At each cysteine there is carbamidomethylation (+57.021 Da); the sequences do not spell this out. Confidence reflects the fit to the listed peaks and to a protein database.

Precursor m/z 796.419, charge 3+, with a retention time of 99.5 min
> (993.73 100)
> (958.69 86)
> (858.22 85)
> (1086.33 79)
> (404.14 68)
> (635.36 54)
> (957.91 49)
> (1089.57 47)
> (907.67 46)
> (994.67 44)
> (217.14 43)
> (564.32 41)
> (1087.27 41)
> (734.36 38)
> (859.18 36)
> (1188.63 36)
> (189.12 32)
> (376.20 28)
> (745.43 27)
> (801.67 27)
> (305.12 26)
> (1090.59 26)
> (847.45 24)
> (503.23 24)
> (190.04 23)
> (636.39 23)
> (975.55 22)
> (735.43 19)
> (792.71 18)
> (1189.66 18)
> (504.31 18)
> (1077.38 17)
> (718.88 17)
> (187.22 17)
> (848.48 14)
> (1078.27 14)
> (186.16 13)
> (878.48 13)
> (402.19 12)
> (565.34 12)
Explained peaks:
y_3 +RTK 404.14
y_8 975.55
y_13^2 801.67
y_14^2 +I 858.22
y_15^2 +V 907.67
y_16^2 +T 957.91
y_17^2 +A 993.73
y_19^2 +GQ 1086.33
b_2 +SE 217.14
b_4 +GQ 402.19
b_16^2 878.48
y_13-H2O^2 792.71
a_2 189.12
Possible peptides:
* SEGQATVIQQLEQTIEDLRTK, highly likely
Modifications: none
Explained intensity: 43%
Bonds covered: 9 of 20
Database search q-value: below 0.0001
Protein match: Formin-2 (Fmn2, Q9JL04)
Location: 646-666
Protein's organism: Mus musculus
Stretches of unproven order: S1-E2, G3-Q4, Q9-Q13, T14-E16, D17-L18, R19-K21

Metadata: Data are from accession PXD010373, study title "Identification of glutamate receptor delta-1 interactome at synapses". The sample was prepared from Mus musculus. Conditions of this sample: strain: Swiss; material: brain synaptic membrane fraction; time: postnatal day 15; extract: immunoprecipitation, on-bead tryptic digest. Proteolysis was carried out with trypsin. Mass spectrometer: Orbitrap Fusion Lumos. Fragmentation method: HCD. The fragment scans are low resolution (about ±0.5 m/z).